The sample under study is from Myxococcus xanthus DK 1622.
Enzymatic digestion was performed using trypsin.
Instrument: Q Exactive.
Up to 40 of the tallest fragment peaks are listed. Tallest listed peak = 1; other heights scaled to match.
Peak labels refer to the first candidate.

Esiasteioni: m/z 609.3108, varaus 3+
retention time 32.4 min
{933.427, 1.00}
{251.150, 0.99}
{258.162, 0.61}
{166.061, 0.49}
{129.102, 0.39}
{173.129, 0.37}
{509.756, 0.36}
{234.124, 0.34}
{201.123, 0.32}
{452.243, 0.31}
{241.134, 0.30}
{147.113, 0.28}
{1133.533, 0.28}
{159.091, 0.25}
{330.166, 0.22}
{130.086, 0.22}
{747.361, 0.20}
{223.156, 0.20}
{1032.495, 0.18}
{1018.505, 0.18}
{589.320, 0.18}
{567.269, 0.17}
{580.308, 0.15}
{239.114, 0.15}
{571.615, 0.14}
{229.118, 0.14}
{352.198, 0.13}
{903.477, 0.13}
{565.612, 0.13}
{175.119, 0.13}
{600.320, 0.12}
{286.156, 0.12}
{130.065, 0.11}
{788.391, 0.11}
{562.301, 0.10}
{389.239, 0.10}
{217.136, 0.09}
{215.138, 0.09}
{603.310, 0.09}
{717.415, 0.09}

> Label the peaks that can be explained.
147.113  y1+ +K
389.239  y3+ +LE
589.320  y5+ +AE
717.415  y6+ +K
903.477  y8+ +GE
452.243  y8++
1018.505  y9+ +D
509.756  y9++
1133.533  y10+ +N(+0.98)
567.269  y10++
788.391  y14++
571.615  y15+++ +H
251.150  b2+ +IH
352.198  b3+ +T
580.308  b5+ +VE
129.102  y1-H2O+
130.086  y1-NH3+
286.156  y5-H2O++
562.301  b5-H2O+
223.156  a2+
603.310  precursor-H2O+++
173.129  internal-TV-CO
201.123  internal-TV
229.118  internal-VE
239.114  internal-HT
330.166  internal-TVE

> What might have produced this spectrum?
IHTVELN(+0.98)DGEKAELEK [firm, 99%]